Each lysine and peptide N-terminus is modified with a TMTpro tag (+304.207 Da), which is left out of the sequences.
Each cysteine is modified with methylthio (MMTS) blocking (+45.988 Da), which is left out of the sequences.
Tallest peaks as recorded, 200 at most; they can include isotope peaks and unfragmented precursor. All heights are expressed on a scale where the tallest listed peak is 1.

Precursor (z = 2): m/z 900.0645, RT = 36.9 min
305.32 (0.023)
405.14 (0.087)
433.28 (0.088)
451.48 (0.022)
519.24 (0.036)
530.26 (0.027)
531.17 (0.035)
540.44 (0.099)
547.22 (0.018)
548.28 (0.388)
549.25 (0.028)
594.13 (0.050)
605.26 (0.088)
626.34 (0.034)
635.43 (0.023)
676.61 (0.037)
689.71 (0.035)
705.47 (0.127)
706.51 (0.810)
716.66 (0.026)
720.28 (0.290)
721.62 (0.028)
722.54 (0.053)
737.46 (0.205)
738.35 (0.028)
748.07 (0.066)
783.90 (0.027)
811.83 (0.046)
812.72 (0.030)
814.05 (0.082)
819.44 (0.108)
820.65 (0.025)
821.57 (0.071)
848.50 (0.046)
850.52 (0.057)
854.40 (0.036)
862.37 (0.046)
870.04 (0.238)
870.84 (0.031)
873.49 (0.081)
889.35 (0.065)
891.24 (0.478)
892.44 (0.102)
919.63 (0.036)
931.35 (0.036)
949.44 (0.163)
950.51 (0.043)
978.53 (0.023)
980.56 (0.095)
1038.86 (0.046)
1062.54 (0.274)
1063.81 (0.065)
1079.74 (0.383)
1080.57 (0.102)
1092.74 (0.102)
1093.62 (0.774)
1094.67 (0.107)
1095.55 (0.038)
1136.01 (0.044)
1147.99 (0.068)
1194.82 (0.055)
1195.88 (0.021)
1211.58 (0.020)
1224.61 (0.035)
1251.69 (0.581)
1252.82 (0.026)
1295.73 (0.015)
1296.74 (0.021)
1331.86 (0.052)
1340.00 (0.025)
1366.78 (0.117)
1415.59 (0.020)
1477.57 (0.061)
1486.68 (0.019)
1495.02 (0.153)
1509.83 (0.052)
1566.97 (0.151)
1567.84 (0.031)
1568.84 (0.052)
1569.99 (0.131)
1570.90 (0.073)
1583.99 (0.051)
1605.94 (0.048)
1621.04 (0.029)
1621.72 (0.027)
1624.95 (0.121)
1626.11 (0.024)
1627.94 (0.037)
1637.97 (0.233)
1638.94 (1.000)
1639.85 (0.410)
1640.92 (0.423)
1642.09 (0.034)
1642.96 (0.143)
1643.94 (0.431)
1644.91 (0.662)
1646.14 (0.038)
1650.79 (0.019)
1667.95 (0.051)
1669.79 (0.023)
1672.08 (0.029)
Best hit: QATDVKPK
ID confidence: firm
Modified residues: only the fixed ones
Monoisotopic mass: 1798.1134 Da
Precursor error: +0.6 ppm
Share of listed intensity explained: 25%
Backbone bonds with an ion: 6 of 7
Observed mass: 1798.114 Da
Peak identities: 1251.69 = b(6), 891.24 = precursor-H2O++, 548.28 = y(2), 1079.74 = y(4), 720.28 = b(4), 1366.78 = y(7), 819.44 = b(5), 1080.57 = y(4) isotope, 540.44 = y(4)++, 980.56 = y(3), 605.26 = b(3), 433.28 = b(1) or y(1)-H2O, 405.14 = a(1), 1194.82 = y(5), 549.25 = y(2) isotope, 530.26 = y(2)-H2O, 1252.82 = b(6) isotope, 1195.88 = y(5) isotope, 1295.73 = y(6)

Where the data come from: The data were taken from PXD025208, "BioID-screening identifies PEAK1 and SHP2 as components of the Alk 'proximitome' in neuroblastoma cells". Sampled organism(s): Homo sapiens. Sample details: strain: neuroblastoma cell line expressing inducible ALK-BirA*; material: cells; extract: streptavidin pull-down of biotinylated proteins. Protease for the digest: trypsin. Measured on Orbitrap Fusion Lumos (CID). Fragment masses are of low resolution, good to about 0.5 m/z.